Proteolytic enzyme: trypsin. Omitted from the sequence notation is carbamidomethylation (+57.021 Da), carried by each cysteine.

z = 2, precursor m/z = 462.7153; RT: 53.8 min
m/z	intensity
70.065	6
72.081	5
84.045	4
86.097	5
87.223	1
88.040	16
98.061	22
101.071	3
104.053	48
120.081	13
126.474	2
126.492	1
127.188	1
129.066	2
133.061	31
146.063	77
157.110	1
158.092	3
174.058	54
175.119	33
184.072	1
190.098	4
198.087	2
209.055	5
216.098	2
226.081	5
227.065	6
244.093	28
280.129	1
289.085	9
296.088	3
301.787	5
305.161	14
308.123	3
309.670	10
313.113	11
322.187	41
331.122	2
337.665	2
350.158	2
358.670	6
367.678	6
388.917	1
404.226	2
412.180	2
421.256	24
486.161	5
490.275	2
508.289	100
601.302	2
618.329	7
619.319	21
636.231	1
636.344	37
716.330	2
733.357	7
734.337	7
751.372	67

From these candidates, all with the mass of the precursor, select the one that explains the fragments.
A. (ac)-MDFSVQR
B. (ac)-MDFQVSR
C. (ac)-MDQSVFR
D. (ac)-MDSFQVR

The answer is (ac)-MDQSVFR, option C.

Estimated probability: 99%
Identified fragments: 175.12: y1+, 322.19: y2+, 421.26: y3+, 508.29: y4+, 636.34: y5+, 751.37: y6+, 174.06: b1+, 289.09: b2+, 157.11: y1-H2O+, 158.09: y1-NH3+, 305.16: y2-NH3+, 404.23: y3-NH3+, 490.28: y4-H2O+, 618.33: y5-H2O+, 619.32: y5-NH3+, 309.67: y5-H2O++, 733.36: y6-H2O+, 367.68: y6-NH3++, 486.16: b4-H2O+, 146.06: a1+, 198.09: int. QS-H2O, 216.10: int. QS, 244.09: int. DQ, 313.11: int. DQS-H2O, 331.12: int. DQS, 72.08: imm V, 84.05: imm Q-NH3, 88.04: imm D, 101.07: imm Q, 104.05: imm M, 120.08: imm F